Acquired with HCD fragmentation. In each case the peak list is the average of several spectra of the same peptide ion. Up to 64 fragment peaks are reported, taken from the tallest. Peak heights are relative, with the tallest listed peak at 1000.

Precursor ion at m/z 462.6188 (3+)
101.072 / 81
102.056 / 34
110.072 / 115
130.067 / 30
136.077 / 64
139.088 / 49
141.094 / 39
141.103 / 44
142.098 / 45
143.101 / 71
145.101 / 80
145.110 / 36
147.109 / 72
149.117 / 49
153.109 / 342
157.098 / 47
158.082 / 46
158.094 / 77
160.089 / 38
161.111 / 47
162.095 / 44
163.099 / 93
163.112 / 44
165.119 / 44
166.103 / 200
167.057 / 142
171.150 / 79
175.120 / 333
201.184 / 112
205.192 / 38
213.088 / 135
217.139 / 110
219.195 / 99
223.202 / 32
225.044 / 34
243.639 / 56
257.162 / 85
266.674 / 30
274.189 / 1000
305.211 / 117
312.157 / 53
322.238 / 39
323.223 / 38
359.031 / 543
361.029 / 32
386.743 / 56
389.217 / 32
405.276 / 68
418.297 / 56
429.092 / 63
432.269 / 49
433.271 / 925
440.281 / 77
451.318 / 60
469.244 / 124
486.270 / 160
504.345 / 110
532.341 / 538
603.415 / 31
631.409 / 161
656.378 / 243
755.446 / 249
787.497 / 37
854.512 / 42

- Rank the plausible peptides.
  1) (itraq8)-QVVVGLPDVR, probability 99%

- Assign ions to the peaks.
  101.072 -> imm(Q), 157.098 -> internal-VG, 158.094 -> y1-NH3, 175.120 -> y1, 213.088 -> internal-PD, 243.639 -> y4(2+), 257.162 -> y2-NH3, 274.189 -> y2, 305.211 -> intact tag, 312.157 -> internal-PDV, 389.217 -> y3, 405.276 -> a1, 433.271 -> b1, 469.244 -> y4-NH3, 486.270 -> y4, 504.345 -> a2, 532.341 -> b2, 603.415 -> a3, 631.409 -> b3, 656.378 -> y6, 755.446 -> y7, 787.497 -> b5, 854.512 -> y8